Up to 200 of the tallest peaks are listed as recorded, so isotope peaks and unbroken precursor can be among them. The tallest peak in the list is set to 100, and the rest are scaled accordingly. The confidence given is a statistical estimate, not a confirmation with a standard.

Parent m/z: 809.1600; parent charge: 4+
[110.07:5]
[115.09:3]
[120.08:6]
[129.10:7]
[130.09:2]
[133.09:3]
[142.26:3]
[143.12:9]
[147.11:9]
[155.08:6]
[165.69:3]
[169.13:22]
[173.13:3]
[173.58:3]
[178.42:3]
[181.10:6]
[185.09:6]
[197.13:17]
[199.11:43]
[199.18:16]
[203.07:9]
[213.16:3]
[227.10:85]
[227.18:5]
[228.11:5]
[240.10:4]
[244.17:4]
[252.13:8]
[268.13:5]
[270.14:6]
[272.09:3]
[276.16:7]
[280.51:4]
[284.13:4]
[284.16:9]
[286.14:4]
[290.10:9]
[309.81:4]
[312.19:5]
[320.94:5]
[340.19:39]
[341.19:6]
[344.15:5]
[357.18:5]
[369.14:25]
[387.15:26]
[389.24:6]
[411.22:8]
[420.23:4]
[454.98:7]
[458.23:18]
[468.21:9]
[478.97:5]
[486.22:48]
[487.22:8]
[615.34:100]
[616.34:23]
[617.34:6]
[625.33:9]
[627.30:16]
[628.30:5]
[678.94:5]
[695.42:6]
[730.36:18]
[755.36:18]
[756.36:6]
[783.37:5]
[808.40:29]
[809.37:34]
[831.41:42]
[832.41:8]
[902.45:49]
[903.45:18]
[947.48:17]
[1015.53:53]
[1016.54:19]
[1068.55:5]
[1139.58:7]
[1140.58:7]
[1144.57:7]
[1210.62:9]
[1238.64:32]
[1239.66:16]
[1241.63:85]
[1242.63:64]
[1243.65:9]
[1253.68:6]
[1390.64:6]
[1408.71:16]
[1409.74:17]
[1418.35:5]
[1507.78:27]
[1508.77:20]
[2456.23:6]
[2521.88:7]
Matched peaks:
129.10: y1-H2O
130.09: y1-NH3
147.11: y1
155.08: int. GP
169.13: int. PV-CO
181.10: int. PT-H2O
185.09: int. SP
197.13: int. PV
199.11: int. PT
203.07: b2
227.10: int. PE
228.11: int. PE iso1
252.13: int. PTA-H2O
268.13: int. PTS-H2O
270.14: int. PTA
272.09: b3-H2O
276.16: y2
284.16: int. SPV
286.14: int. PTS
290.10: b3
340.19: int. PEL
341.19: int. PEL iso1
357.18: int. APTS
369.14: b4-H2O
387.15: b4
389.24: y3
411.22: int. PELA
468.21: b5-H2O
486.22: b5
487.22: b5 iso1
615.34: y5
616.34: y5 iso1
617.34: y5 iso2
627.30: int. PELATD
628.30: int. PELATD iso1
730.36: y6
755.36: b8
756.36: b8 iso1
831.41: y7
832.41: y7 iso1
902.45: y8
903.45: y8 iso1
947.48: b21 2+
1015.53: y9
1016.54: y9 iso1
1144.57: y10
1241.63: y11
1242.63: y11 iso1
1507.78: y31-NH3 2+
First choice: SDSPVPTAPTSGGPKPSTASAVPELATDPELEK (99%)
Mods: none | Elemental formula: C139H225N35O53 | Explained intensity: 73% | Protein match: N(6)-adenosine-methyltransferase catalytic subunit METTL3 (METTL3, Q86U44) | Location: 48-80 | Species: Homo sapiens | Neutral mass: 3232.611 Da

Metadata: Origin (species): Homo sapiens. Sample details: strain: HEK293T; material: cells; method: Q Exactive, data-dependent MS/MS. Digest: trypsin. Fragmentation: HCD.